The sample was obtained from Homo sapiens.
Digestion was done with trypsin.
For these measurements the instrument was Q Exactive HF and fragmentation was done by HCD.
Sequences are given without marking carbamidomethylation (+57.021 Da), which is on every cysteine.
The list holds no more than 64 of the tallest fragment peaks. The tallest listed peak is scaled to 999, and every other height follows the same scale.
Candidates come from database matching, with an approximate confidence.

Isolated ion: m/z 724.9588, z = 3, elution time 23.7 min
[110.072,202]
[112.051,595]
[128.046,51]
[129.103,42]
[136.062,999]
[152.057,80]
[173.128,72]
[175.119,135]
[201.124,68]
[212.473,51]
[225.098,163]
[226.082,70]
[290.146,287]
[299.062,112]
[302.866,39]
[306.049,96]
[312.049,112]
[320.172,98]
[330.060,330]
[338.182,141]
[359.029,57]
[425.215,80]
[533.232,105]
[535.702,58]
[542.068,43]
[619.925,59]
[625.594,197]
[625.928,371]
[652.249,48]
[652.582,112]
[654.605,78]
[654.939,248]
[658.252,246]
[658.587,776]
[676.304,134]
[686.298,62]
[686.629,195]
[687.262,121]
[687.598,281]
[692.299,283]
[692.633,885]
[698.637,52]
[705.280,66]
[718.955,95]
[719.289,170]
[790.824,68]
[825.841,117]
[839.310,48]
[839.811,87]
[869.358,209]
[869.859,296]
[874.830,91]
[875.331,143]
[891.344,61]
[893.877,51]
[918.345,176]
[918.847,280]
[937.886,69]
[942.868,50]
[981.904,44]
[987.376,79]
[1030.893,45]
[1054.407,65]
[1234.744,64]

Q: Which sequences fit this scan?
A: ISHSAGDRQS(ph)YGEGDQDDR (confidence 0.99)

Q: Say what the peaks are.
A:
- y1, 175.119
- y2, 290.146
- y4, 533.232
- y6, 705.280
- y8, 891.344
- y9, 1054.407
- y14²⁺, 839.310
- y15²⁺, 874.830
- y16²⁺, 918.345
- y17³⁺, 658.252
- y18³⁺, 687.262
- b2, 201.124
- b3, 338.182
- b4, 425.215
- y15-H3PO4²⁺, 825.841
- y16-H3PO4²⁺, 869.358
- y17-H3PO4²⁺, 937.886
- b3-H2O, 320.172
- a2, 173.128
- parent-H3PO4³⁺, 692.299
- parent-H2O³⁺, 718.955
- parent-NH3³⁺, 719.289
- H immonium, 110.072
- y18³⁺ 13C, 687.598
- y14²⁺ 13C, 839.811
- y16-H3PO4²⁺ 13C, 869.859
- y15²⁺ 13C, 875.331
- y16²⁺ 13C, 918.847